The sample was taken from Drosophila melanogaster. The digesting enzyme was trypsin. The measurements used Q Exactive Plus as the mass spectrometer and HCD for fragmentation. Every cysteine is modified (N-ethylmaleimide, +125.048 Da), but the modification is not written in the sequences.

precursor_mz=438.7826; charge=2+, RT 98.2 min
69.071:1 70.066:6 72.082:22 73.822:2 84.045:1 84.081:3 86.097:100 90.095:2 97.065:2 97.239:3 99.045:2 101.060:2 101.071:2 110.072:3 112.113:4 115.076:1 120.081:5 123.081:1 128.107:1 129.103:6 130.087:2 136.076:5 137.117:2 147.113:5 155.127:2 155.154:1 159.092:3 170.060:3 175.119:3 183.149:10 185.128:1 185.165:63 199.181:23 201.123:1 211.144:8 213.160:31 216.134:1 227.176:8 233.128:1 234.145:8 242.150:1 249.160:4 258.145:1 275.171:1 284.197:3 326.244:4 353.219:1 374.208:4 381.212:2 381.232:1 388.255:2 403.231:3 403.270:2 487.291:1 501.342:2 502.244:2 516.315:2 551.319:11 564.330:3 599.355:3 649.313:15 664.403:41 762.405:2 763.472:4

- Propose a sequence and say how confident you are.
  LVLIGFSK (firm)

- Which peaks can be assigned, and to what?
  * 86.097 = imm L/I
* 185.165 = a(2)
* 664.403 = y(6)
* 213.160 = b(2)
* 199.181 = internal LI-CO
* 72.082 = imm V
* 551.319 = y(5)
* 234.145 = y(2)
* 227.176 = internal LI
* 129.103 = y(1)-H2O
* 147.113 = y(1)
* 120.081 = imm F
* 763.472 = y(7)
* 326.244 = b(3)
* 84.081 = imm K-NH3
* 284.197 = internal LIG
* 381.212 = y(3)
* 130.087 = y(1)-NH3
* 216.134 = y(2)-H2O

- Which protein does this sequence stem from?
  Uncharacterized protein, isoform D (CG14308, Q9VE69), residues 345 to 352 (other genes whose proteins hold it: 1).

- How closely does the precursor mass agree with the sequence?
  Using the theoretical m/z of 438.7813, one obtains an error of +3.0 ppm.